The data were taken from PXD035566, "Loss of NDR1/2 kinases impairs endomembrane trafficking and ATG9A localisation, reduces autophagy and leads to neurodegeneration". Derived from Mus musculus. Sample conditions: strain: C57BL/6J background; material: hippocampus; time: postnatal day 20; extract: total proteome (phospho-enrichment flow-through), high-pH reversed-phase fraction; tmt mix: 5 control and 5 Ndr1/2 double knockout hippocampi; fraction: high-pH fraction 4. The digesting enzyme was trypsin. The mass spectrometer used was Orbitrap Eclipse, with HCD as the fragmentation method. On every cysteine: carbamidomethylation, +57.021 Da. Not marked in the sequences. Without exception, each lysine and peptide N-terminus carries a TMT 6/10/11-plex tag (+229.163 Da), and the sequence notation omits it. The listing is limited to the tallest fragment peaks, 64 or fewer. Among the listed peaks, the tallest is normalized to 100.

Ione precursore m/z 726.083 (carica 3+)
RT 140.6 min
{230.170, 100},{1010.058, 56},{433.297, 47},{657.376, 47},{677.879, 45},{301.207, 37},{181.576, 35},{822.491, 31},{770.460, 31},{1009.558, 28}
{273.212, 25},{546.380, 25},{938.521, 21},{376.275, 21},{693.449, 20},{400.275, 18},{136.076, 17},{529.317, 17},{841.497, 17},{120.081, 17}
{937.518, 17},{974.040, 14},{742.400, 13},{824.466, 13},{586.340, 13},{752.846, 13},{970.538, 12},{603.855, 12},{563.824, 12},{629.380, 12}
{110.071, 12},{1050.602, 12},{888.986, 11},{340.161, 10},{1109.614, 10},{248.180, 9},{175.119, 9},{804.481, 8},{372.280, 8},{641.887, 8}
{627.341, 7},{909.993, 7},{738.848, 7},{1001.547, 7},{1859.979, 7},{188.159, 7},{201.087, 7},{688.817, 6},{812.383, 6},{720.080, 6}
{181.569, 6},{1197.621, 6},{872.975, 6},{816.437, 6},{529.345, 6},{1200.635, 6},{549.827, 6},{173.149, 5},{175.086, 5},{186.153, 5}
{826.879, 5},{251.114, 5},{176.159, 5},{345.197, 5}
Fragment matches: 376.275 = y(1) +K; 433.297 = y(2) +G; 546.380 = y(3) +I; 693.449 = y(4) +F; 822.491 = y(5) +E; 937.518 = y(6) +D; 1050.602 = y(7) +I; 603.855 = y(8)^2 +R; 824.466 = y(13)^2; 888.986 = y(14)^2 +E; 938.521 = y(15)^2 +V; 301.207 = b(1) +A; 400.275 = b(2) +V; 529.317 = b(3) +E; 586.340 = b(4) +G; 657.376 = b(5) +A; 770.460 = b(6) +I; 841.497 = b(7) +A; 970.538 = b(8) +E; 563.824 = b(9)^2 +R; 677.879 = b(11)^2 +ID; 742.400 = b(12)^2 +E; 804.481 = y(5)-18; 1109.614 = b(9)-17; 273.212 = a(1); 372.280 = a(2); 629.380 = a(5); 720.080 = p-18^3; 201.087 = internal AE; 120.081 = Imm-F; 230.170 = whole tag
Peptide matches:
* AVEGAIAERIDEFIGK | near certain
Mods: only the fixed ones | Elemental formula: C92[13C]8H164N22[15N]2O29 | Theoretical neutral mass: 2175.2305 Da | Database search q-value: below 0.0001 | Protein match: Zinc finger protein ZPR1 (Zpr1, Q62384) | Location: 166-181 | Organism: Mus musculus | Order not shown by the fragments: none